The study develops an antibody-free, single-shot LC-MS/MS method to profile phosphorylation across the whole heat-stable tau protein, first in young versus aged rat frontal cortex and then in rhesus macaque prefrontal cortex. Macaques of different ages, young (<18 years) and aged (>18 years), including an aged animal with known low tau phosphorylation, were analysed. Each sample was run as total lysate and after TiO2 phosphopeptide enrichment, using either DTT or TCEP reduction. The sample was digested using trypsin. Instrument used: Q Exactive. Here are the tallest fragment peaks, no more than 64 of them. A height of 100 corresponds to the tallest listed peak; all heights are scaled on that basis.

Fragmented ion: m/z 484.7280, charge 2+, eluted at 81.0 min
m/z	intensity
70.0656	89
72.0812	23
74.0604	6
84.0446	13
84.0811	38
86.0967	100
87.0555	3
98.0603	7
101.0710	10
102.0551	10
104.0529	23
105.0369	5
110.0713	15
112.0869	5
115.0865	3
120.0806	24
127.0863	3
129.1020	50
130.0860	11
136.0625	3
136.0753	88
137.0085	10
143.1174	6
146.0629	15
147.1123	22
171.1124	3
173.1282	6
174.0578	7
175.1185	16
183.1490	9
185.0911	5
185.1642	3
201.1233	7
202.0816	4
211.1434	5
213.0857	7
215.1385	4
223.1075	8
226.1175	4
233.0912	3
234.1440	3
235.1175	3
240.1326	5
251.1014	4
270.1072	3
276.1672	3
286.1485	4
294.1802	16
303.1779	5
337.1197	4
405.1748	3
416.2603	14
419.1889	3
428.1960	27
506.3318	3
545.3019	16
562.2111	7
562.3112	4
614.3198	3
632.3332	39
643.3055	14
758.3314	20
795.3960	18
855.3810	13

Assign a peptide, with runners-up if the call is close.
[Acetyl]-MYSEIQR [very high]

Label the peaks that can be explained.
Imm-E-H2O = 84.0446 | Imm-L/I = 86.0967 | Imm-Q = 101.0710 | Imm-E = 102.0551 | Imm-M = 104.0529 | Imm-R-NH3 = 112.0869 | Imm-Y = 136.0753 | a1 = 146.0629 | b1 = 174.0578 | y1 = 175.1185 | y2-NH3 = 286.1485 | y2 = 303.1779 | b2 = 337.1197 | y3 = 416.2603 | y4 = 545.3019 | y5-H2O = 614.3198 | y5 = 632.3332 | y6 = 795.3960

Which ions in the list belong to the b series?
b1 and b2.

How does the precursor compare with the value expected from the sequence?
The mass error is -1.9 ppm, as the calculated m/z is 484.7289.

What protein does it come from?
Actin-associated protein FAM107A (FAM107A, A0A5F8ACX8, Macaca mulatta), residues 164 to 170 (not unique: other genes encoding it, 3).

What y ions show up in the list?
y1, y2, y3, y4, y5 and y6.